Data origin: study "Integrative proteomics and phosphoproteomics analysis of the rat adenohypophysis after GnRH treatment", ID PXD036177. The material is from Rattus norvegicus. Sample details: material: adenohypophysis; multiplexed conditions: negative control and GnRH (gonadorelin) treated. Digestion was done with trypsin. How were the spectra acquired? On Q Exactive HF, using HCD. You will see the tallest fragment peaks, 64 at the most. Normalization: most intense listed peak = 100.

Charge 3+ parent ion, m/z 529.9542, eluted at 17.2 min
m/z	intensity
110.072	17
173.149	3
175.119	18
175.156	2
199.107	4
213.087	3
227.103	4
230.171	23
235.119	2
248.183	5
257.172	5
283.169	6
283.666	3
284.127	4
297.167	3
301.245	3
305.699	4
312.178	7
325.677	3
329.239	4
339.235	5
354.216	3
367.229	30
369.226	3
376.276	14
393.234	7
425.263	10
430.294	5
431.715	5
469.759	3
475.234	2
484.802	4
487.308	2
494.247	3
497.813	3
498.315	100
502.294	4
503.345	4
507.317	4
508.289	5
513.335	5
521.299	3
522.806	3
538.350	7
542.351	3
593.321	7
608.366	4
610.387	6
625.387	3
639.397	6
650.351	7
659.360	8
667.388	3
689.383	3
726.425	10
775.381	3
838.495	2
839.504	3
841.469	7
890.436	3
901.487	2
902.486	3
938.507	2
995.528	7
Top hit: [TMT6plex]-HPEGPDSTILHR
ID confidence: 99%
Not ruled out: none found
Modified residues: a TMT 6/10/11-plex tag on the N-terminus; Molecular formula: C66[13C]4H111N20[15N]O21; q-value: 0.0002; From protein: Formylglycine-generating enzyme (Sumf1, A6IBK9); Species: Rattus norvegicus; Observed mass: 1586.841 Da; Order not shown by the fragments: P2-E3, P5-D6
Fragment assignments:
110.07: Imm-H
175.12: y1
230.17: intact tag
284.13: internal PEG
297.17: b3^2
312.18: y2
325.68: b4^2
339.24: a1
367.23: b1
425.26: y3
431.72: b6^2
469.76: y8^2
475.23: b7^2
538.35: y4
593.32: b3
639.40: y5
650.35: b4
726.43: y6
938.51: y8
995.53: y9